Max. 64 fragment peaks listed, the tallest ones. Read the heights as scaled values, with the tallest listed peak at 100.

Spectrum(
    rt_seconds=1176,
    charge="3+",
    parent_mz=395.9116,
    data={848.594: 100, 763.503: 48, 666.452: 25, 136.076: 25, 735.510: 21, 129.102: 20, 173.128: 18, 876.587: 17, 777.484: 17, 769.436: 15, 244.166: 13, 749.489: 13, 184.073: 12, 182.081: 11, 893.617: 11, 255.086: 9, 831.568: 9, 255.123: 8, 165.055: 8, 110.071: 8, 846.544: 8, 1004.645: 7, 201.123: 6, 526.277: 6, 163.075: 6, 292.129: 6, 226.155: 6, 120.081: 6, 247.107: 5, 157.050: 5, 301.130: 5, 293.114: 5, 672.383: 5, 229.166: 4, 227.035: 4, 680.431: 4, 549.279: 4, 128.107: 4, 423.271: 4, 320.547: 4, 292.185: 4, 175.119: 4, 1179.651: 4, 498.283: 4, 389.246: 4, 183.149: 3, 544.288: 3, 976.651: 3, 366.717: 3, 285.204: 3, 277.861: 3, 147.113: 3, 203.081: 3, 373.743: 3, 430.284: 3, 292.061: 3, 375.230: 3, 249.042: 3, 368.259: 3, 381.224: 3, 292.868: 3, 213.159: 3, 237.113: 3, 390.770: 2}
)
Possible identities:
1. RRKKPPIQY: very strong
Mods: none; Molecular formula: C54H92N18O12; Theoretical neutral mass: 1184.7142 Da; Explained intensity: 47%; Taxon: Homo sapiens; Neutral mass: 1184.713 Da; Order taken from the database: R1-K4
Peak labels: 136.076 (immonium Y), 182.081 (y1), 285.204 (b4++), 292.129 (y2-H2O), 293.114 (y2-NH3), 373.743 (b6-NH3++), 430.284 (b7-NH3++), 666.452 (b5), 735.510 (a6), 763.503 (b6), 848.594 (a7), 876.587 (b7), 976.651 (a8), 1004.645 (b8)

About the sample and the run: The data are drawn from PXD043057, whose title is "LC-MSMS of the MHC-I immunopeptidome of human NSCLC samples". Sample: Homo sapiens. Digestion protocol: none (no protease). Measured on orbitrap.